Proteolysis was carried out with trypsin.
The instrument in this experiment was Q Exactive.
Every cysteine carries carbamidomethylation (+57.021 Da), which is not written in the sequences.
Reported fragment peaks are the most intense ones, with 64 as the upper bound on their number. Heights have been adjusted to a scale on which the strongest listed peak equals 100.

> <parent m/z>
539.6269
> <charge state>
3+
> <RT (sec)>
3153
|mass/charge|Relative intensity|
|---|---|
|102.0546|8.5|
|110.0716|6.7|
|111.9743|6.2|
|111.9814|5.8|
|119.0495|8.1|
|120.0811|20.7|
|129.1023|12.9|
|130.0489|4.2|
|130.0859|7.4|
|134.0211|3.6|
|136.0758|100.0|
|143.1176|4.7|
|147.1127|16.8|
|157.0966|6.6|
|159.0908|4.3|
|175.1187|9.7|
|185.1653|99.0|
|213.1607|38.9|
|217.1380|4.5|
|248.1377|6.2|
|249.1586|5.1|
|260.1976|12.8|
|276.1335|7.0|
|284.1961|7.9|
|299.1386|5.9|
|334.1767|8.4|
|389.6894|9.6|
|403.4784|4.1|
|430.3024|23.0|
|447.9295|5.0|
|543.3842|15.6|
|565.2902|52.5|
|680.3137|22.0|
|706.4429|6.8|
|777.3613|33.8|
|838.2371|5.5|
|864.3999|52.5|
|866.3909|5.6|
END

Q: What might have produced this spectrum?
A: IVATM(ox)SEYYIGIIK (99%)

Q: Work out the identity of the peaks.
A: 147.1127 (y1); 260.1976 (y2); 430.3024 (y4); 543.3842 (y5); 706.4429 (y6); 213.1607 (b2); 284.1961 (b3); 129.1023 (y1-H2O); 130.0859 (y1-NH3); 185.1653 (a2); 334.1767 (internal YIG); 102.0546 (imm E); 136.0758 (imm Y)

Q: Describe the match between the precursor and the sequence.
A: Expected m/z 539.6250; deviation +3.5 ppm.

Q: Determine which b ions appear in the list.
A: b2 and b3.

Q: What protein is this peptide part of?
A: (Fe-S)-binding protein (TPE_1246, S6A3P0, Treponema pedis), residues 128 to 141.

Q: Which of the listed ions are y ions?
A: y1, y2, y4, y5 and y6.